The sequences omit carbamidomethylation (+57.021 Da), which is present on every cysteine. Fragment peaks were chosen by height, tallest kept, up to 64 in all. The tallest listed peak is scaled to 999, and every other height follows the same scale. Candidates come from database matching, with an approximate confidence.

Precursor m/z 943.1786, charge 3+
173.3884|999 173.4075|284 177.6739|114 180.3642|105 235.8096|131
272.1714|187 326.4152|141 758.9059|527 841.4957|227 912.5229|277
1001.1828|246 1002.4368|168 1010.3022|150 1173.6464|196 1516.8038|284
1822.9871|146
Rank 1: DVLLVQM(+15.99)AGLIAAPM(+15.99)VNFASALNALPR (confidence 0.60); alternatively other (confidence 0.40)
Precursor neutral mass: 2826.514 Da
What each peak is:
y2: 272.1714
y14++: 758.9059
y8: 841.4957
y11: 1173.6464
y14: 1516.8038

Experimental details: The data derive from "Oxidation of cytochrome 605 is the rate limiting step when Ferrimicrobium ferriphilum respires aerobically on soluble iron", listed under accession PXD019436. Organism(s): Ferrimicrobium acidiphilum DSM 19497. Digestion protease: trypsin. Spectra from Orbitrap Fusion, fragmentation method HCD.